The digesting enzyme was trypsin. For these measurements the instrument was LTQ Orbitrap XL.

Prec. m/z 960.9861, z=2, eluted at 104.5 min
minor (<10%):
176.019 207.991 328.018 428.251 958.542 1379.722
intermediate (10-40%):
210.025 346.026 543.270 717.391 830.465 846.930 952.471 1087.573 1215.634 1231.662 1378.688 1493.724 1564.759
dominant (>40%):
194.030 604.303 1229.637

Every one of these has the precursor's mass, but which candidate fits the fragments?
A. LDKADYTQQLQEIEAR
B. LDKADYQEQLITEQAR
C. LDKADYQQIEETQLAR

Answer: B, LDKADYQEQLITEQAR. Ion matches (b and y): 7 for A, 12 for B and 9 for C.

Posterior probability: 99%
Ion assignments:
- 604.303: y5+
- 717.391: y6+
- 830.465: y7+
- 958.542: y8+
- 1087.573: y9+
- 1215.634: y10+
- 1378.688: y11+
- 1493.724: y12+
- 1564.759: y13+
- 846.930: y14++
- 428.251: b4+
- 543.270: b5+
- 952.471: parent-NH3++